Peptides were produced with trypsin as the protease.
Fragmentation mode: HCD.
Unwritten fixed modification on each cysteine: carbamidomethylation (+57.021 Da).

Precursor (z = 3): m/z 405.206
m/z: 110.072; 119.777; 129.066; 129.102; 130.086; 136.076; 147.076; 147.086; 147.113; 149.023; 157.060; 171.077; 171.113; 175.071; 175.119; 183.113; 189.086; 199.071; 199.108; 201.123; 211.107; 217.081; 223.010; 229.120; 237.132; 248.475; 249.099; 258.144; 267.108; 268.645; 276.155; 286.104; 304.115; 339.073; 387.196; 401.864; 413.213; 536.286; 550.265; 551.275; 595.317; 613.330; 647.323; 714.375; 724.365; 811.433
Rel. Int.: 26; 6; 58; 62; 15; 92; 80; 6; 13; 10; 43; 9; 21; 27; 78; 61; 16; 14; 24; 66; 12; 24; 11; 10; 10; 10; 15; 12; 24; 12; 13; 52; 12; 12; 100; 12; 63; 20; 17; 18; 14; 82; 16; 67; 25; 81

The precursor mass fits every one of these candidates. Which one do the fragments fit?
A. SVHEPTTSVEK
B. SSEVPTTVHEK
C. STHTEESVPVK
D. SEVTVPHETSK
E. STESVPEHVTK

SSEVPTTVHEK, option B.

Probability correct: 0.99
Ions assigned: 613.330: y5, 811.433: y7, 147.076: a2, 714.375: y6, 201.123: int. TV, 413.213: y3, 129.102: y1-H2O, 183.113: int. TV-H2O, 286.104: b3-H2O, 157.060: b2-H2O, 175.071: b2, 110.072: Imm-H, 267.108: int. HE, 199.108: int. PT, 217.081: int. SE, 171.113: int. PT-CO, 536.286: int. PTTVH, 189.086: int. SE-CO, 130.086: y1-NH3, 249.099: int. HE-H2O, 595.317: y5-H2O, 199.071: int. SE-H2O, 147.113: y1, 276.155: y2, 304.115: b3, 258.144: y2-H2O, 211.107: int. EV-H2O, 229.120: int. EV, 237.132: int. VH